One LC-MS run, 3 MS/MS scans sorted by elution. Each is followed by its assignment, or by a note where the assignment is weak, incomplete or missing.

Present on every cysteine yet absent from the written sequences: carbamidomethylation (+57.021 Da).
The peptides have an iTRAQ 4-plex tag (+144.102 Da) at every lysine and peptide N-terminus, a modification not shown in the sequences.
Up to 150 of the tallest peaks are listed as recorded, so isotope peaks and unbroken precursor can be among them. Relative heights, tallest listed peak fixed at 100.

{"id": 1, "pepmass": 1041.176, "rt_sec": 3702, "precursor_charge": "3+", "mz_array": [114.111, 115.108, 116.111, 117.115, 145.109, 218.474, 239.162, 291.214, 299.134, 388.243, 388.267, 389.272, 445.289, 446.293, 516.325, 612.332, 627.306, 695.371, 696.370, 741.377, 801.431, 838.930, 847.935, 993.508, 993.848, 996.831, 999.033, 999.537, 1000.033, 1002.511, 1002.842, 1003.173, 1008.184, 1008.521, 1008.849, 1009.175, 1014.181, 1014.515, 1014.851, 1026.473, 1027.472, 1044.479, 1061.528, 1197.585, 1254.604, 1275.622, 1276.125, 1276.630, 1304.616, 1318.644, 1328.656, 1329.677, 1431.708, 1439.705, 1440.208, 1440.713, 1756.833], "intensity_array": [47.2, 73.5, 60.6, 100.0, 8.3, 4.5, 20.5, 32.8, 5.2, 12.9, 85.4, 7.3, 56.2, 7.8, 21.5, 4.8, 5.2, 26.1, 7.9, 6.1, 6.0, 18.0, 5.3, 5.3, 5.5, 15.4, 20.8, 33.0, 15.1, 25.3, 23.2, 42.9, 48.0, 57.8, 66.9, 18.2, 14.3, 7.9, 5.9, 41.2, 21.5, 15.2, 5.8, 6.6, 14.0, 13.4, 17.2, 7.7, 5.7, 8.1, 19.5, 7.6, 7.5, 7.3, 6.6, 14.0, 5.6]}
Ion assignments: 291.214 y(1), 388.267 y(2), 445.289 y(3), 516.325 y(4), 801.431 y(7), 1328.656 y(13), 999.033 y(19)++, 388.243 b(2), 612.332 b(4), 695.371 b(5)-H3PO4, 1026.473 b(8)-H3PO4, 627.306 b(10)-H3PO4++, 847.935 b(14)-H3PO4++, 1008.184 prec-H3PO4+++, 299.134 PNS internal, 145.109 whole tag, 114.111 reporter, 115.108 reporter, 116.111 reporter, 117.115 reporter, 389.272 y(2) 13C, 446.293 y(3) 13C, 696.370 b(5)-H3PO4 13C, 999.537 y(19)++ 13C, 1000.033 y(19)++ 13C2, 1008.521 prec-H3PO4+++ 13C, 1008.849 prec-H3PO4+++ 13C2, 1009.175 prec-H3PO4+++ 13C3, 1027.472 b(8)-H3PO4 13C
Proposed sequence: SRSHT[Phospho]SEDARLNITPNSGATGNNAGPK selected as M+1 (45%); SRSHTS[Phospho]EDARLNITPNSGATGNNAGPK selected as M+1 (35%); SRSHTSEDARLNIT[Phospho]PNSGATGNNAGPK selected as M+1 (10%)
Positional isomers that this scan does not fully resolve.

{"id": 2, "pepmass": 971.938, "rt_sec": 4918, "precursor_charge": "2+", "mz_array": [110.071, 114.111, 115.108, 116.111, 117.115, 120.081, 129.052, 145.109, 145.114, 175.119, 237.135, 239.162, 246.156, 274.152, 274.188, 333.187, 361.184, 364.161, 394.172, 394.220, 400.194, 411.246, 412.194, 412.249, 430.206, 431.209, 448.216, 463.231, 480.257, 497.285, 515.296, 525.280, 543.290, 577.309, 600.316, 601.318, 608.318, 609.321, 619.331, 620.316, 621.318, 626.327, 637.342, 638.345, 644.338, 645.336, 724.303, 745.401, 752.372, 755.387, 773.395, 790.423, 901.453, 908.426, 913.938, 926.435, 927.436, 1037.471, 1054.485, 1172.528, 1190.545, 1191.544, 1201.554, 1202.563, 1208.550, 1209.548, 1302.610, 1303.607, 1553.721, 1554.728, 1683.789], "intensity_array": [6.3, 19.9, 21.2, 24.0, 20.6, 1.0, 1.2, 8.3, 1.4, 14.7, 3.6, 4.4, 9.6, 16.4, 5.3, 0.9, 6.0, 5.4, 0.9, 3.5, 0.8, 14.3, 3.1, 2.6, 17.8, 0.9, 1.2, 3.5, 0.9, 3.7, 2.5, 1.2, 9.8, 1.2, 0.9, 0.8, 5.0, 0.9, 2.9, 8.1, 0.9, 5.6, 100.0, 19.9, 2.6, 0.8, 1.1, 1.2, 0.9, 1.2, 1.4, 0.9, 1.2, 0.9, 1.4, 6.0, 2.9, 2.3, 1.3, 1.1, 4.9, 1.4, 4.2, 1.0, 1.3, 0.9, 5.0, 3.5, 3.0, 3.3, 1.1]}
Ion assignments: 175.119 y(1), 274.188 y(2), 411.246 y(3), 637.342 y(5), 752.372 y(6), 926.435 y(8), 1054.485 y(9), 1201.554 y(10), 1302.610 y(11), 274.152 b(1), 394.220 y(3)-NH3, 619.331 y(5)-H2O, 620.316 y(5)-NH3, 908.426 y(8)-H2O, 1037.471 y(9)-NH3, 430.206 b(3)-H3PO4, 543.290 b(4)-H3PO4, 644.338 b(5)-H3PO4, 724.303 b(5)-H2O, 1208.550 b(10)-H3PO4, 246.156 a(1), 237.135 HV internal, 364.161 PEH internal, 463.231 PEHV internal, 110.071 imm H, 120.081 imm F, 145.109 whole tag, 114.111 reporter, 115.108 reporter, 116.111 reporter, 117.115 reporter, 412.249 y(3) 13C, 431.209 b(3)-H3PO4 13C, 621.318 y(5)-NH3 13C, 638.345 y(5) 13C, 645.336 b(5)-H3PO4 13C, 927.436 y(8) 13C, 1202.563 y(10) 13C, 1209.548 b(10)-H3PO4 13C, 1303.607 y(11) 13C
Proposed sequence: Q[Deamidated]S[Phospho]SLTFQSSDPEHVR (90%)

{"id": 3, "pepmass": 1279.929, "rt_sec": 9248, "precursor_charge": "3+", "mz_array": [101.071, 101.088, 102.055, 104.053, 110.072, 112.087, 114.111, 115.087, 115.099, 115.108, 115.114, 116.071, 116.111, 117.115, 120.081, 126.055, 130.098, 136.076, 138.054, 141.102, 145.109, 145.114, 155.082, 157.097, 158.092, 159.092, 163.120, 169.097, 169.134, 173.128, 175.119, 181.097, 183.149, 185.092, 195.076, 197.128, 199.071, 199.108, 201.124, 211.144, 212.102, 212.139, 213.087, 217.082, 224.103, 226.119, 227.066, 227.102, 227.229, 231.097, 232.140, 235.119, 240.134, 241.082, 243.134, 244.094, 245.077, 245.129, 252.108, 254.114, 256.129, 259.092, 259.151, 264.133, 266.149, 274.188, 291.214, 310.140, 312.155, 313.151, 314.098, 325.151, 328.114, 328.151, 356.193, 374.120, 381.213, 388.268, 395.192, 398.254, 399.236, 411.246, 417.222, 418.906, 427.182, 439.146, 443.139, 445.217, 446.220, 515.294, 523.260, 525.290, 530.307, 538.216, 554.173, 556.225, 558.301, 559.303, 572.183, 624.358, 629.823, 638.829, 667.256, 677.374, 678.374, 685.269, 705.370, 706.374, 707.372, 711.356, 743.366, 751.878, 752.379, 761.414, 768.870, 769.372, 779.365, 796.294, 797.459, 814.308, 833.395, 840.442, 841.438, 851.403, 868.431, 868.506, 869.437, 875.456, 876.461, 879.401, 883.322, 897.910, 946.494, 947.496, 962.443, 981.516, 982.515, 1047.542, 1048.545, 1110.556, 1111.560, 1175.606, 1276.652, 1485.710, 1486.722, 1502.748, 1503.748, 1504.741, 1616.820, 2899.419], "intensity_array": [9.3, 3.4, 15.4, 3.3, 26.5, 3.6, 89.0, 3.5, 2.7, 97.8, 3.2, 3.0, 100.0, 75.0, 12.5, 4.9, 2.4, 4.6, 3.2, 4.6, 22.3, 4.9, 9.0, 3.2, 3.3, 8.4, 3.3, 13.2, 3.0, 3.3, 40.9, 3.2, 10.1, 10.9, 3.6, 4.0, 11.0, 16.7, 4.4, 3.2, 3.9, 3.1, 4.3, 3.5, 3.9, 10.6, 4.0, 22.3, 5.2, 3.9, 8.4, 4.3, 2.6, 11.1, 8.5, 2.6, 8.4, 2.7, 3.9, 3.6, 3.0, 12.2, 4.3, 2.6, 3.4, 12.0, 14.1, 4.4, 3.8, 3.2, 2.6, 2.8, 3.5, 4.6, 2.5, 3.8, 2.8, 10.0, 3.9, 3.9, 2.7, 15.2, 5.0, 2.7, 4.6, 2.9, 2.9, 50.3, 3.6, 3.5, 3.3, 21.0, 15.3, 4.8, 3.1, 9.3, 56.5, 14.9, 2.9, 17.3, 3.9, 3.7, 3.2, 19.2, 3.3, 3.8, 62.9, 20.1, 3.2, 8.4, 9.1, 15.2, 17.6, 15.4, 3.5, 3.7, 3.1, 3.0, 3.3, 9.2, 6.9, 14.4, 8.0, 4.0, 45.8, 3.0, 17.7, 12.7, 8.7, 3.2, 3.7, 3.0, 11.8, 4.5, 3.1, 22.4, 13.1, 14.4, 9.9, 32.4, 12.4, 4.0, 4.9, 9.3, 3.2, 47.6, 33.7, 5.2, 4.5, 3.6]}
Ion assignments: 175.119 y(1), 274.188 y(2), 411.246 y(3), 525.290 y(4), 624.358 y(5), 761.414 y(6), 381.213 y(6)++, 875.456 y(7), 946.494 y(8), 1047.542 y(9), 1175.606 y(10), 1276.652 y(11), 638.829 y(11)++, 1502.748 y(13), 751.878 y(13)++, 259.151 b(1), 445.217 b(3), 558.301 b(4), 705.370 b(5), 868.431 b(6), 981.516 b(7), 1110.556 b(8), 158.092 y(1)-NH3, 629.823 y(11)-H2O++, 1485.710 y(13)-NH3, 743.366 y(13)-NH3++, 851.403 b(6)-NH3, 417.222 a(3), 530.307 a(4), 677.374 a(5), 840.442 a(6), 173.128 SL-CO internal, 183.149 LP-CO internal, 199.071 ES-H2O internal, 199.108 PE-CO internal, 201.124 SL internal, 211.144 LP internal, 213.087 ET-H2O internal, 217.082 ES internal, 227.066 ED-H2O internal, 227.102 PE internal, 231.097 ET internal, 241.082 EE-H2O internal, 243.134 EL internal, 245.077 ED internal, 252.108 NH internal, 259.092 EE internal, 310.140 PET-H2O internal, 328.151 PET internal, 374.120 EDE internal, 101.071 imm Q, 102.055 imm E, 110.072 imm H, 112.087 imm R-NH3, 120.081 imm F, 136.076 imm Y, 145.109 whole tag, 114.111 reporter, 115.108 reporter, 115.114 reporter, 116.111 reporter, 117.115 reporter, 446.220 b(3) 13C, 559.303 b(4) 13C, 678.374 a(5) 13C, 706.374 b(5) 13C, 707.372 b(5) 13C2, 752.379 y(13)++ 13C, 841.438 a(6) 13C, 869.437 b(6) 13C, 876.461 y(7) 13C, 947.496 y(8) 13C, 982.515 b(7) 13C, 1048.545 y(9) 13C, 1111.560 b(8) 13C, 1486.722 y(13)-NH3 13C, 1503.748 y(13) 13C, 1504.741 y(13) 13C2
Proposed sequence: NGELFYLELS[Phospho]EDEEESLLPETQTANHVNHVR selected as M+1 (98%)
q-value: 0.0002

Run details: Derived from Mus musculus. Experimental condition: material: primary astrocytes; extract: singly phosphorylated peptides; fraction: 2. Digest: trypsin. Instrument for these spectra: Q Exactive.